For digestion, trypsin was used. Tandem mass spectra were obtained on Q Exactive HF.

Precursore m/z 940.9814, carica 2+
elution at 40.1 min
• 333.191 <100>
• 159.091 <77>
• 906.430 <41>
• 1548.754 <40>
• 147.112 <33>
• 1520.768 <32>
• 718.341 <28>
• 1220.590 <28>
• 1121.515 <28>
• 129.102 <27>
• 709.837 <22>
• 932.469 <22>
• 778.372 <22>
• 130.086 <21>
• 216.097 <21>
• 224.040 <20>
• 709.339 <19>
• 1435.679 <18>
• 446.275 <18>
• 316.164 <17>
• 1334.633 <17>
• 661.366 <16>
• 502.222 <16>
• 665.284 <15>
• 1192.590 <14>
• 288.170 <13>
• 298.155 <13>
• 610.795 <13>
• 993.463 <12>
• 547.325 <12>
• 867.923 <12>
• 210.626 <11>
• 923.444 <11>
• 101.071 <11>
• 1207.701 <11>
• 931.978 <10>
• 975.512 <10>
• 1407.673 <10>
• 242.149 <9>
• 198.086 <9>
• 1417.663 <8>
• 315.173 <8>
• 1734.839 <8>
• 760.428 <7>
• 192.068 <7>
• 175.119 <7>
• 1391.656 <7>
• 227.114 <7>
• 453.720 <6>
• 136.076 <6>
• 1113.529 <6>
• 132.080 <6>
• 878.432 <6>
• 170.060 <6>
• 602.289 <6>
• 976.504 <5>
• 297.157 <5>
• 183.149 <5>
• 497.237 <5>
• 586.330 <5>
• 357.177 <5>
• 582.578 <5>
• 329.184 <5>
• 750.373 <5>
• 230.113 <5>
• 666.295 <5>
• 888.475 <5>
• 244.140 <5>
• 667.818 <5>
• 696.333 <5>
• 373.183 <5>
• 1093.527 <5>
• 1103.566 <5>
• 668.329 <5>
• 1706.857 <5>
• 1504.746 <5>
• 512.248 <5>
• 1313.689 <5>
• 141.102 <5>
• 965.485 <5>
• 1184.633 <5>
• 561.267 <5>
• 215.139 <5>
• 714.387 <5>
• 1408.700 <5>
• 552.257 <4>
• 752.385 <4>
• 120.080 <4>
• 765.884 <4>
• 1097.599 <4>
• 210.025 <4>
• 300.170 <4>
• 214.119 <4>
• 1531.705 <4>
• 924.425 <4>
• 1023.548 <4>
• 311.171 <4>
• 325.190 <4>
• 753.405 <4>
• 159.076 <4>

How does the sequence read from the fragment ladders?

The 2+ precursor ion, m/z 940.9814, has neutral mass 1879.948 Da.

y ions in order from the C-terminus, measured from water plus a proton (19.018):
y1 147.112: +128.094 = K
y2 333.191: +186.079 = W
y3 446.275: +113.084 = L/I
y4 547.325: +101.050 = T
y5 661.366: +114.041 = N
y6 760.428: +99.062 = V
y8 975.512: +215.084 = maybe N + T, or Q + S; order not shown
y9 1103.566: +128.054 = Q
MH+ exceeds the last y ion by 777.39, corresponding to a gap, not read here

The b series is read from the N-terminus and starts from a proton (1.007):
b2 244.140: +243.133 = maybe D + K, or R + S; order not shown
b3 373.183: +129.043 = E
b4 502.222: +129.039 = E
b5 665.284: +163.062 = Y
b6 778.372: +113.088 = L/I
b7 906.430: +128.058 = Q
b8 993.463: +87.033 = S
b9 1121.515: +128.052 = Q
b10 1220.590: +99.075 = V
b11 1334.633: +114.043 = N
b12 1435.679: +101.046 = T
b13 1548.754: +113.075 = L/I
b14 1734.839: +186.085 = W
How far from the last b ion to MH+ minus water? 128.11 = K

So far the sequence reads [243.133 Da]EEYLQSQVNTLWK, with masses in place of the unread parts. L = Leu or Ile.

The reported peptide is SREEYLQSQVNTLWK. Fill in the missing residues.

SR weighs 243.133, for the gap of 243.133.
Whole peptide: calculated 1879.943 Da, measured 1879.948.

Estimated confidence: almost certain, 99%
Matched peaks: 333.191 (y2), 159.091 (immonium W), 906.430 (b7), 1548.754 (b13), 147.112 (y1), 1520.768 (a13), 718.341 (b12^2+), 1220.590 (b10), 1121.515 (b9), 129.102 (y1-H2O), 709.837 (b12-NH3^2+), 932.469 (precursor-NH3^2+), 778.372 (b6), 130.086 (y1-NH3), 216.097 (int(QS)), 709.339 (b12-H2O^2+), 1435.679 (b12), 446.275 (y3), 316.164 (y2-NH3), 1334.633 (b11), 661.366 (y5), 502.222 (b4), 665.284 (b5), 1192.590 (a10), 610.795 (b10^2+), 993.463 (b8), 547.325 (y4), 867.923 (b14^2+), 101.071 (immonium Q), 931.978 (precursor-H2O^2+), 975.512 (y8), 1407.673 (a12), 242.149 (int(LQ)), 198.086 (int(QS-H2O)), 1417.663 (b12-H2O), 1734.839 (b14), 760.428 (y6), 227.114 (b2-NH3), 453.720 (b7^2+), 136.076 (immonium Y), 878.432 (a7), 602.289 (b10-NH3^2+), 497.237 (b8^2+), 329.184 (int(LQS)), 750.373 (a6), 244.140 (b2), 667.818 (b11^2+), 373.183 (b3), 1093.527 (a9), 1103.566 (y9), 561.267 (b9^2+), 215.139 (int(TL)), 552.257 (b9-H2O^2+), 765.884 (b13-H2O^2+), 300.170 (int(LW)), 214.119 (int(VN)), 311.171 (int(LQS-H2O))